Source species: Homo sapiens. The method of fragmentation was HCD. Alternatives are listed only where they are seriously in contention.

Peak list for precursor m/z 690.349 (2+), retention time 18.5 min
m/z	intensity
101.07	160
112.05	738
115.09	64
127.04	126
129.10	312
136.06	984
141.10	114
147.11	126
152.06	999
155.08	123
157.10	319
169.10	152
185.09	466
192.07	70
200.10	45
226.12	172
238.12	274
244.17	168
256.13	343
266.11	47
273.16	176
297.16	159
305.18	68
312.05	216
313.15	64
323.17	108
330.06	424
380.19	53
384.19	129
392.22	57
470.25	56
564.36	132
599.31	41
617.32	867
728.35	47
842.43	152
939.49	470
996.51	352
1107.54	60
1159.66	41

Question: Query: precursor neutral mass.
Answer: Subtract 1.00728 from the m/z and multiply the result by 2: 1378.683 Da.

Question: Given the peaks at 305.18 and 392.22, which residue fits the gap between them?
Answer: The match is serine (S): gap 87.04, residue mass 87.03.

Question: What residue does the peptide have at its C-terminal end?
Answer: Lysine [K].

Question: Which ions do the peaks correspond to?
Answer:
mz,ion
617.32,y6
939.49,y9
185.09,b2
996.51,y10
256.13,b3
157.10,a2
129.10,y1-H2O
238.12,b3-H2O
226.12,internal PQ
101.07,imm Q
297.16,internal PAQ
842.43,y8
169.10,internal PA
384.19,b4
147.11,y1
155.08,internal GP
141.10,internal PA-CO
323.17,internal PPQ
305.18,y3
313.15,internal PQS
1107.54,y11-NH3
392.22,y4
470.25,y9(2+)
380.19,internal QGPP
728.35,y7-NH3
200.10,internal AQ
599.31,y6-H2O

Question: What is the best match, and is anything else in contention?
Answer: SPAQGPPQPQSSAK
Certainty: 99%

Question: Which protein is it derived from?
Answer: WD repeat-containing protein 91 (WDR91, A4D1P6), residues 277 to 290.

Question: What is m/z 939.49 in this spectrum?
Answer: m/z 939.49 is y9: the last 9 residues (PPQPQSSAK), charge 1+.